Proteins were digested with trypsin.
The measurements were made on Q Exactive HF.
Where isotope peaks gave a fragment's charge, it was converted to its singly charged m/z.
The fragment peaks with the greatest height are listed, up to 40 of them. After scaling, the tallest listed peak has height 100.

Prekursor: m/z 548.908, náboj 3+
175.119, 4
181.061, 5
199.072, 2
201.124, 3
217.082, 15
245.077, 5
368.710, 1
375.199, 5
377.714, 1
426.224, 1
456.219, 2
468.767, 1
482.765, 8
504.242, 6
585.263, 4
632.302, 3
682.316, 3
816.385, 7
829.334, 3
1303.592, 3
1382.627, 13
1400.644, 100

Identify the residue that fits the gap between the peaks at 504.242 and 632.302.
For a gap of 128.060, the match is glutamine (Q), with residue mass 128.059.

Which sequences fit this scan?
- DEPSRDEPSQEAER (confidence 99%)

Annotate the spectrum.
175.119: y1 | 217.082: a2 | 245.077: b2 | 375.199: y3 | 456.219: internal PSRD | 504.242: y4 | 585.263: b5 | 632.302: y5 | 682.316: internal PSRDEP | 816.385: y7 | 829.334: b7 | 1303.592: y11 | 1382.627: y12-H2O | 1400.644: y12